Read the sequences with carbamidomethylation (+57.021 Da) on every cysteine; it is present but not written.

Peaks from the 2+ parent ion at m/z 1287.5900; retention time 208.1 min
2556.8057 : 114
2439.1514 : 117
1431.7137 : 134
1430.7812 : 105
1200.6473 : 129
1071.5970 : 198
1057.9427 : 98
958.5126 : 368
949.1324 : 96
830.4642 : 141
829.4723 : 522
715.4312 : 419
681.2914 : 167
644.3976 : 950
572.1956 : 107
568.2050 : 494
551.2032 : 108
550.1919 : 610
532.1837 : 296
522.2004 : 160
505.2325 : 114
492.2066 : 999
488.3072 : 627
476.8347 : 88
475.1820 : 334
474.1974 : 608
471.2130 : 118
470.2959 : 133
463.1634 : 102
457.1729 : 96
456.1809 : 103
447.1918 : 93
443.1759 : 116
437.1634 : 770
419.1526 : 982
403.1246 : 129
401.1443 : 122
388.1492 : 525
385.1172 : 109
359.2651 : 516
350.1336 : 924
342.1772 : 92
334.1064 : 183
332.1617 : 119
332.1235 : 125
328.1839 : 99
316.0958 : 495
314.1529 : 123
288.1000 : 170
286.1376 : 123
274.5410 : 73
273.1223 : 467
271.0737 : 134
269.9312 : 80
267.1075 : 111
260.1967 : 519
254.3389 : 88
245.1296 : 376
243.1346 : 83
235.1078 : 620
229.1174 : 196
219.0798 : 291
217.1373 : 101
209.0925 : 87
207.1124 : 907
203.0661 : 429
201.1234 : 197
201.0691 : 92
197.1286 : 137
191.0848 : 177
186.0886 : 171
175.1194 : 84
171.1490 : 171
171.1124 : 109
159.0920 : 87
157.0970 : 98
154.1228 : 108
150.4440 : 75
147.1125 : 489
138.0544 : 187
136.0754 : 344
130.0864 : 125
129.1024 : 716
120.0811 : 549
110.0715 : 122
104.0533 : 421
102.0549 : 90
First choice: SFDSMISTNCTEELENAGVEVLK as its M+1 isotope (likely, 80%) / SFDSMISTN(+0.98)CTEELENAGVEVLK (long shot, 10%)
The extra dalton could be deamidation or an isotope peak.
Taxon: Homo sapiens
Neutral mass: 2573.165 Da (M+1 peak)
Fragment ions (top candidate):
mz,ion
102.05,immonium E
104.05,immonium M
120.08,immonium F
129.10,y1-H2O
130.09,y1-NH3
147.11,y1
157.10,int GV
186.09,int NA
191.08,int SM-CO
201.07,int SM-H2O
201.12,int IS
203.07,int DS
207.11,a2
217.14,int MI-CO
219.08,int SM
229.12,int VE
235.11,b2
243.13,int EL
245.13,int MI
260.20,y2
286.14,int GVE
314.15,int SMI-H2O
316.10,int DSM-H2O
328.18,int VEV
332.12,b3-H2O
332.16,int SMI
334.11,int DSM
342.18,int NAGV
350.13,b3
359.27,y3
419.15,b4-H2O
437.16,b4
447.19,int DSMI
470.30,y4-H2O
488.31,y4
550.19,b5-H2O
568.21,b5
644.40,y6
681.29,b6
715.43,y7
829.47,y8
958.51,y9
1071.60,y10
1200.65,y11

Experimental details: The sample is from Homo sapiens. Sample conditions: material: peripheral blood mononuclear cells; treatment: inflammatory stimulation plus dexamethasone; extract: cytoplasmic proteins. The proteins had been digested by trypsin. Fragmentation method: HCD.